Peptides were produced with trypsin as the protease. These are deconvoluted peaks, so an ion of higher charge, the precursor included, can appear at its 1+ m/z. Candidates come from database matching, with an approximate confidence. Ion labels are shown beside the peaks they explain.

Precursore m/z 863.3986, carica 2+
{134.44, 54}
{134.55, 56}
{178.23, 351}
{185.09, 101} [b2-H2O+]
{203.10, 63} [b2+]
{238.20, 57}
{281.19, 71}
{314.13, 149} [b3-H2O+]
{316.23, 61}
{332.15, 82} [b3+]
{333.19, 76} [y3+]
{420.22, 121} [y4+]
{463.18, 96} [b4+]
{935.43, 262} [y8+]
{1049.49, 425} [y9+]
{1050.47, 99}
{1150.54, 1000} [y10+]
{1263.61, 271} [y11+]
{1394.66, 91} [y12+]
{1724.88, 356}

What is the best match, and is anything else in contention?
TTEMLTNC[Carbamidomethyl]NQLSASR
Confidence: confident

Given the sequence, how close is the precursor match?
The calculated m/z equals 863.3984; accordingly, the error equals +0.3 ppm.

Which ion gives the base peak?
Peak at m/z 1150.54, assigned y10+: the last 10 residues (TNCNQLSASR), charge 1+.

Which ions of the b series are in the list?
b2, b3 and b4.

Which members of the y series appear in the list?
y3, y4, y8, y9, y10, y11 and y12.